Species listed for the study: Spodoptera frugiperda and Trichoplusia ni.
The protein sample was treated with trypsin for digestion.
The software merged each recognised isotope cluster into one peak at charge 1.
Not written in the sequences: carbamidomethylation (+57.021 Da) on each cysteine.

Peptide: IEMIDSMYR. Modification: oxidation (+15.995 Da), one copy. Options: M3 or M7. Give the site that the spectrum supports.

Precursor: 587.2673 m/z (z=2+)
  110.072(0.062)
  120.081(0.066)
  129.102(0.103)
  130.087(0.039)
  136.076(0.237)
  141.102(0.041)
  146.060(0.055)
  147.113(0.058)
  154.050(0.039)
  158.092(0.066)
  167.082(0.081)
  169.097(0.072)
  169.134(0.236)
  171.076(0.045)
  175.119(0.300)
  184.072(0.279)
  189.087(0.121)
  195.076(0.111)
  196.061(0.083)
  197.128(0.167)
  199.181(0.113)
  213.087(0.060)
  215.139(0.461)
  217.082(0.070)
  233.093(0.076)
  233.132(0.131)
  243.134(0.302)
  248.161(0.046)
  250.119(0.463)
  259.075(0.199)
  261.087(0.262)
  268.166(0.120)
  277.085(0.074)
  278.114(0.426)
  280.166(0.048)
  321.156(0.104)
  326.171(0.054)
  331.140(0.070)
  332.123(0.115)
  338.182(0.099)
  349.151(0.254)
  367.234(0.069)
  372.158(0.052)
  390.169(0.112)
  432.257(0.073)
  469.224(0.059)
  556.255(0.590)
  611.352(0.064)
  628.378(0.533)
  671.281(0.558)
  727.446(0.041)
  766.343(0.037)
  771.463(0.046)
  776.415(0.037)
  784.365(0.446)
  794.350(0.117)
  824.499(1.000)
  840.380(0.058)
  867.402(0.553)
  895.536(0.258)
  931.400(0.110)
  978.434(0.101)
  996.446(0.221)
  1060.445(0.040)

Evidence: y4 at 556.255, y5 at 671.281 and y6 at 784.365. Fits M3. Does not fit M7. With the modification at M3, the peptide reads IEM(ox)IDSMYR.

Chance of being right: 0.99
Peak assignments: [(556.255, "y4"), (671.281, "y5"), (867.402, "y7-CH4SO"), (215.139, "a2"), (784.365, "y6"), (243.134, "b2"), (175.119, "y1"), (136.076, "imm. Y"), (996.446, "y8-CH4SO"), (390.169, "b3"), (931.400, "y7"), (321.156, "y2-NH3"), (338.182, "y2"), (158.092, "y1-NH3"), (469.224, "y3"), (326.171, "b3-CH4SO"), (372.158, "b3-H2O"), (1060.445, "y8")]